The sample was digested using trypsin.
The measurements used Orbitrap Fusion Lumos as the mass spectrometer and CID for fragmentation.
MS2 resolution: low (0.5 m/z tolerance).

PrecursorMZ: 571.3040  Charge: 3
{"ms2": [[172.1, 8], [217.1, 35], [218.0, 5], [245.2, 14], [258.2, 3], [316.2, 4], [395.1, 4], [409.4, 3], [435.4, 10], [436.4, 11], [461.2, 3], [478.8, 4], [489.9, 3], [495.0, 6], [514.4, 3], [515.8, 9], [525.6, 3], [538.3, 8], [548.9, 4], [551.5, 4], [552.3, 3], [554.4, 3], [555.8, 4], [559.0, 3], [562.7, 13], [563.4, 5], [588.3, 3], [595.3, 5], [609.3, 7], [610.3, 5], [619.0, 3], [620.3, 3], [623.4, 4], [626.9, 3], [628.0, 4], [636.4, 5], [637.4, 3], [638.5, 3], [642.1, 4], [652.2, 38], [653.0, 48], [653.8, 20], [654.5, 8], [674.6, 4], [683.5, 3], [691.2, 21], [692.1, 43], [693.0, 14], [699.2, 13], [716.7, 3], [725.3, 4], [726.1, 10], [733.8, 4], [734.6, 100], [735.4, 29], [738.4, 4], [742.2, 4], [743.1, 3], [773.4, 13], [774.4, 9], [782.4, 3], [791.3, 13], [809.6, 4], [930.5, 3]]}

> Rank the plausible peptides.
MIANTAAVVVFGPEHR - 99%

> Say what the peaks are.
734.6 -> y14 2+, 692.1 -> b14-H2O 2+, 217.1 -> a2, 245.2 -> b2, 791.3 -> y15 2+, 699.2 -> y13 2+, 436.4 -> b9 2+, 538.3 -> y4, 595.3 -> y5, 316.2 -> b3, 642.1 -> y12 2+, 555.8 -> y10 2+

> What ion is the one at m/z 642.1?
At m/z 642.1: y12 2+, corresponding to the last 12 residues (TAAVVVFGPEHR), charge 2+.

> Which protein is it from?
Protein tyrosine phosphatase (H641_07742, U1GBR4), residues 92 to 107.

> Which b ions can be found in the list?
b2, b3 and b9.